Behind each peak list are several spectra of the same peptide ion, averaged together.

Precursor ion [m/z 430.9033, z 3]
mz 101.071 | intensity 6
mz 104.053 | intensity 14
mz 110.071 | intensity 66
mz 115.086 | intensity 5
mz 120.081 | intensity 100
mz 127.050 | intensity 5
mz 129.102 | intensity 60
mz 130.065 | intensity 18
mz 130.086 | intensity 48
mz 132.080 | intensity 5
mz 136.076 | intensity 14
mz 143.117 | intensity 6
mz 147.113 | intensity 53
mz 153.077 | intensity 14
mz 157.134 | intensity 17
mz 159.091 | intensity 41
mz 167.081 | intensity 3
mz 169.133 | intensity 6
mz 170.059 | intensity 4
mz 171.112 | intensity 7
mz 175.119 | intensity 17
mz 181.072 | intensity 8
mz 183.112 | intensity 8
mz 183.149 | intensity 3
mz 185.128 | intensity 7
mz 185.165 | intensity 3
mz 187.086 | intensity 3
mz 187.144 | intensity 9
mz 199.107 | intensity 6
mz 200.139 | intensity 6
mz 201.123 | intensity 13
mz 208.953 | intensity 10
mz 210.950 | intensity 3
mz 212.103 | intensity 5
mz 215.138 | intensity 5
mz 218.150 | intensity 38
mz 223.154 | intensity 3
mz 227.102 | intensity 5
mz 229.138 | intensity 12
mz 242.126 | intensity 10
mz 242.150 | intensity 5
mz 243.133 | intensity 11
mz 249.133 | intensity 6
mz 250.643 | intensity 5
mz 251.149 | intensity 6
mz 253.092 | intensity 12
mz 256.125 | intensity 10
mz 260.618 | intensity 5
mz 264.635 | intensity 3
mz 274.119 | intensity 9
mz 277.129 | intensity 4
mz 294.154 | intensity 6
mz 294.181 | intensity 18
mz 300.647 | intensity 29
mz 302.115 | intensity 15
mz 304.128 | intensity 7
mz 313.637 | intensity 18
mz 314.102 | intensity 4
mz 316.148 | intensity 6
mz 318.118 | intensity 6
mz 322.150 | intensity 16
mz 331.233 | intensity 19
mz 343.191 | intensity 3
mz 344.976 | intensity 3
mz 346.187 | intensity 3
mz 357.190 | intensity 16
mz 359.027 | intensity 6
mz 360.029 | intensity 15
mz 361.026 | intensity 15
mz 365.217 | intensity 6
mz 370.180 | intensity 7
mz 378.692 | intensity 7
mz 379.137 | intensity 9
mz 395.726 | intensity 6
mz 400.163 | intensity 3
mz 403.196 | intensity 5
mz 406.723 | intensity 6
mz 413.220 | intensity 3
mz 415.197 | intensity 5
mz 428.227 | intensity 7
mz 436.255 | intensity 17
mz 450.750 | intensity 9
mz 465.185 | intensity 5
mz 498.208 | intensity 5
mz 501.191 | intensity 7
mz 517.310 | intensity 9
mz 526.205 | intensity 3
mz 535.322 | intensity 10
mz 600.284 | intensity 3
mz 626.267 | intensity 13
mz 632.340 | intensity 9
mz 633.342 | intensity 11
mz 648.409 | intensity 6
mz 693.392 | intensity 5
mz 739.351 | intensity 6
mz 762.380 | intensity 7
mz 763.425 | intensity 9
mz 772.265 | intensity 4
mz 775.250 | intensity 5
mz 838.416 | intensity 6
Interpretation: (carb)-HLPHDLVAAFK
Chance of being right: 0.99
Other possibilities: -
Modifications: carbamylation on the N-terminus
Molecular formula: C60H91N17O15
From protein: GTPase HflX (hflX, P25519)
Location: 258-268
Protein's organism: Escherichia coli
Order taken from the database: none
Peak identities: {"147.113": "y1", "294.181": "y2", "365.217": "y3", "183.112": "y3++", "436.255": "y4", "535.322": "y5", "648.409": "y6", "763.425": "y7", "450.750": "y8++", "181.072": "b1", "294.154": "b2", "264.635": "b4++", "322.150": "b5++", "378.692": "b6++", "428.227": "b7++", "129.102": "y1-H2O", "130.086": "y1-NH3", "153.077": "a1", "242.150": "VAA internal", "633.342": "PHDLVA internal", "110.071": "Imm-H", "120.081": "Imm-F"}

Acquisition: Biological source: Escherichia coli. Fragmentation: HCD.